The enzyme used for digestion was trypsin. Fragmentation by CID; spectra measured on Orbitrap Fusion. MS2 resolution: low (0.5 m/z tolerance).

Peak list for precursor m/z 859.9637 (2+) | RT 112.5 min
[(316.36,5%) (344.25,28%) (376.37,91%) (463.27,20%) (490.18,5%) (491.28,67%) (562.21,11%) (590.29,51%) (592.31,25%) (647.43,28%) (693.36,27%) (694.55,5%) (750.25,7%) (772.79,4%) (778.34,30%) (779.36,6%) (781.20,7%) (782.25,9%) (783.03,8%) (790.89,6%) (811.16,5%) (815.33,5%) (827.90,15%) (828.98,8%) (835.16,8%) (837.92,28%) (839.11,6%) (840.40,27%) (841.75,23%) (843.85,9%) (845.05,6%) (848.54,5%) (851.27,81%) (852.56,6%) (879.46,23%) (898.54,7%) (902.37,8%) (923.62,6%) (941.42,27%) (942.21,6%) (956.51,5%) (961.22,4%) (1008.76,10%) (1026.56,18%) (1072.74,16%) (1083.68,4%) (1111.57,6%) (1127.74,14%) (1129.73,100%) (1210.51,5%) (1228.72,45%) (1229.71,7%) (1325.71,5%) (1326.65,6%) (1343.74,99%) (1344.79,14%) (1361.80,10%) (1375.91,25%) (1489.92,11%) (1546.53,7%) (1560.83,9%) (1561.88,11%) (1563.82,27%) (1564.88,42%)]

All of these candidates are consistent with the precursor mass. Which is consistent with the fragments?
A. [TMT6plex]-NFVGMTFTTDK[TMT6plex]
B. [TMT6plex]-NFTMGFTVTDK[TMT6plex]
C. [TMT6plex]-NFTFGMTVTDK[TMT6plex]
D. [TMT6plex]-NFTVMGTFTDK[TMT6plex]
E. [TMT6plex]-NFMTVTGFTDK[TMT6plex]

Answer A: [TMT6plex]-NFVGMTFTTDK[TMT6plex]. In terms of matched b and y ions, the counts are 18 for A, 8 for B, 9 for C, 10 for D and 9 for E.

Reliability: high
Peak annotations: y1 = 376.37, y3 = 592.31, y4 = 693.36, y5 = 840.40, y6 = 941.42, y7 = 1072.74, y8 = 1129.73, y9 = 1228.72, y10 = 1375.91, b1 = 344.25, b3 = 590.29, b4 = 647.43, b5 = 778.34, b6 = 879.46, b7 = 1026.56, b8 = 1127.74, b10 = 1343.74, y6-H2O = 923.62, y8-H2O = 1111.57, b10-H2O = 1325.71, b10-NH3 = 1326.65, a1 = 316.36, a2 = 463.27, a3 = 562.21, y2 or b2 = 491.28, precursor-H2O++ = 851.27, y4 iso1 = 694.55, b5 iso1 = 779.36, y9 iso1 = 1229.71, b10 iso1 = 1344.79